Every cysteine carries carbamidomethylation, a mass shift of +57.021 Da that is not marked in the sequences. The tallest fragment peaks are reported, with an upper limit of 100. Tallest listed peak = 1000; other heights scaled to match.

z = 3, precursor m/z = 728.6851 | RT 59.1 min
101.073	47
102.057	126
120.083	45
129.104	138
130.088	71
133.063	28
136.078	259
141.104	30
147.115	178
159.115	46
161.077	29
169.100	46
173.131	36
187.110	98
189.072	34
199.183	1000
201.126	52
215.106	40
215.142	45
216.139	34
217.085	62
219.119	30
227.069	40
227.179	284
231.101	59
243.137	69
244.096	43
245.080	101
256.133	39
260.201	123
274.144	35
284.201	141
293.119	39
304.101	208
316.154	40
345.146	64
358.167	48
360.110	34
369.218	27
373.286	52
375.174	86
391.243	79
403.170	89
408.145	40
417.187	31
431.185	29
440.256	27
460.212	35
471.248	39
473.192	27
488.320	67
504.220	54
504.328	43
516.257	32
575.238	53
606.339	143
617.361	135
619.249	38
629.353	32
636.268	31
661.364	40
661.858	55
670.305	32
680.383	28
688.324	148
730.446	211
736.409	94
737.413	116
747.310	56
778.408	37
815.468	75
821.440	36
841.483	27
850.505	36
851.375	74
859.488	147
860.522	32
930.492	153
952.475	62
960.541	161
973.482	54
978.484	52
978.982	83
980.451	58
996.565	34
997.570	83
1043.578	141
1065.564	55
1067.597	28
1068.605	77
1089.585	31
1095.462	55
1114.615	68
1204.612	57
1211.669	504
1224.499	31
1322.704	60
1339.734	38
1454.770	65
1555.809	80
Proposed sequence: SKDEDLYEDETEIEDLLK - 99%
Molecular formula: C93H146N20O40
Calculated monoisotopic mass: 2183.0005 Da
Precursor mass error: +15.1 ppm
Share of listed intensity explained: 28%
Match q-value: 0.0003
Organism: Brochothrix thermosphacta
Observed mass: 2183.033 Da
Annotation:
* 102.06 = immonium E
* 129.10 = y1-H2O
* 130.09 = y1-NH3
* 136.08 = immonium Y
* 147.12 = y1
* 216.14 = b2
* 260.20 = y2
* 358.17 = internal-EDL
* 360.11 = internal-DED
* 373.29 = y3
* 408.15 = internal-YED
* 460.21 = b4
* 471.25 = internal-IEDL
* 473.19 = internal-DEDL
* 488.32 = y4
* 575.24 = b5
* 617.36 = y5
* 688.32 = b6
* 730.45 = y6
* 841.48 = y7-H2O
* 859.49 = y7
* 960.54 = y8
* 1089.59 = y9
* 1095.46 = b9
* 1204.61 = y10
* 1224.50 = b10

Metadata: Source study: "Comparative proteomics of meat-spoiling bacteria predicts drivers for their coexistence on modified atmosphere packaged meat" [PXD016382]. Sample details: material: bacterial cells; medium: meat simulation medium; time: exponential growth phase. The proteins were cleaved with trypsin. Instrument: Q Exactive HF-X (fragmentation by HCD).